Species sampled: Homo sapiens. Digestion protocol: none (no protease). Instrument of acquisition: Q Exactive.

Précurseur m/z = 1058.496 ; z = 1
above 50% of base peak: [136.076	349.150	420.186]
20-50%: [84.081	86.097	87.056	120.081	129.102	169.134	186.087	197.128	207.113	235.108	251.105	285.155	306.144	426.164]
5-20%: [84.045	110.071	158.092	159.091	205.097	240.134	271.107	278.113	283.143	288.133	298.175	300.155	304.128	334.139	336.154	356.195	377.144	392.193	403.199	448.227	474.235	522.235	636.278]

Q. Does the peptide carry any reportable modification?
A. No, there is none to report.

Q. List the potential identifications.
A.
#1 AYNAVSFTW	99%

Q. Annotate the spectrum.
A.
| m/z | ion |
|---|---|
| 87.056 | immonium N |
| 120.081 | immonium F |
| 136.076 | immonium Y |
| 159.091 | immonium W |
| 205.097 | y1 |
| 207.113 | a2 |
| 235.108 | b2 |
| 285.155 | int. NAV |
| 288.133 | y2-H2O |
| 306.144 | y2 |
| 336.154 | int. SFT |
| 349.150 | b3 |
| 392.193 | a4 |
| 420.186 | b4 |
| 522.235 | y4-H2O |